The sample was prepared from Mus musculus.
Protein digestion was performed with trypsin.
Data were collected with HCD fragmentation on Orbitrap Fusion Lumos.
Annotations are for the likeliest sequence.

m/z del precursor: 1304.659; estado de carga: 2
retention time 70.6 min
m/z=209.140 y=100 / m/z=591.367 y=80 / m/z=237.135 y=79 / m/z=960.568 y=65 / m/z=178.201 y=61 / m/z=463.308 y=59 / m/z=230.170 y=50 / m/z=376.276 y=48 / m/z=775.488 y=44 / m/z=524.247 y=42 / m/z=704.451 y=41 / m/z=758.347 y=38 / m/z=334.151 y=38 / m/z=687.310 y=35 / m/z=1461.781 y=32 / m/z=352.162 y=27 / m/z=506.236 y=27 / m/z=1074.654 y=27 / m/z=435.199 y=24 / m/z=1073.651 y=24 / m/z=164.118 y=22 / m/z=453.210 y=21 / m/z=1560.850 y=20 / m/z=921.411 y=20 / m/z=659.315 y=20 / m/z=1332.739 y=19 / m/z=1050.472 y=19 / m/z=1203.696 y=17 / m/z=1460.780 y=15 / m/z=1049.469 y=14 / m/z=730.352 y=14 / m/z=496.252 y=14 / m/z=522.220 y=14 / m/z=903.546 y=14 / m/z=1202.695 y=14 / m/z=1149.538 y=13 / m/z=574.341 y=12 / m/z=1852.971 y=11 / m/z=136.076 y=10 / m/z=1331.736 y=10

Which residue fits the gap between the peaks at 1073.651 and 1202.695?
Gap: 129.044 | Match: glutamate (E) | Residue mass: 129.043

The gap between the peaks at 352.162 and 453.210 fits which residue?
Between the peaks lies a gap of 101.048, matching threonine (T), for which the residue mass is 101.048.

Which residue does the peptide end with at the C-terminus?
Lysine [K].

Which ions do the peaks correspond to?
y1+ (376.276), y2+ (463.308), y3+ (591.367), y4+ (704.451), y5+ (775.488), y6+ (903.546), y7+ (960.568), y8+ (1073.651), y9+ (1202.695), y10+ (1331.736), y11+ (1460.780), b2+ (237.135), b3+ (352.162), b4+ (453.210), b5+ (524.247), b6+ (687.310), b7+ (758.347), b8+ (921.411), b9+ (1049.469), y3-NH3+ (574.341), b3-H2O+ (334.151), b4-H2O+ (435.199), b5-H2O+ (506.236), a2+ (209.140), a5+ (496.252), a6+ (659.315), a7+ (730.352), immonium Y (136.076), intact tag (230.170), y8+ M+1 (1074.654), y9+ M+1 (1203.696)

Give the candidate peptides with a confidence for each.
HVDTAYAYQVEEEIGQAIQSK(tmt) - 99%